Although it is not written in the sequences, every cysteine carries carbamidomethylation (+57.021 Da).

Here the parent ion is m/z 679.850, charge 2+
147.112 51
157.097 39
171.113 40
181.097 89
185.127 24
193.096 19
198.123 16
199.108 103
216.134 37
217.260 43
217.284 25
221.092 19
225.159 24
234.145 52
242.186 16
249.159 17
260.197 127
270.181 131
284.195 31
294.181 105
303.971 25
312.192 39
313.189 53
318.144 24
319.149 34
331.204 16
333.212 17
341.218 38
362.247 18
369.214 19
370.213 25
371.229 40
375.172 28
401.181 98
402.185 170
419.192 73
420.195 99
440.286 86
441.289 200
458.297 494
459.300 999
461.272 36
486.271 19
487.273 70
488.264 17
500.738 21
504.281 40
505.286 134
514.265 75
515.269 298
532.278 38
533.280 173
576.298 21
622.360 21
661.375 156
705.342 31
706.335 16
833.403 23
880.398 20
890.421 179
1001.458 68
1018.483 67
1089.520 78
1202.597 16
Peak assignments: y1 147.112, b2 157.097, y2-18 216.134, y2 234.145, a3 242.186, b3 270.181, y3 333.212, b4 341.218, y5 461.272, y10-18(2+) 500.738, y6 576.298, y7 705.342, y8 833.403, y9 890.421, y10-17 1001.458, y10 1018.483, y11 1089.520, y12 1202.597
Putative peptide: GVLAQGQEDGAVSK, confident, 99%
Molecular formula: C56H95N17O22; Monoisotopic mass: 1357.6838 Da; Matched intensity: 18%; Cleavages seen: 11 of 13; Protein: Regulatory factor X5 (RFX5, E1BGG6); Residues: 584-597; Protein's organism: Bos taurus

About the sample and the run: In terms of species, the sample is from Bos taurus. The sample: material: testes parenchyma. Digestion enzyme: trypsin. Instrument and fragmentation method: Q Exactive, HCD.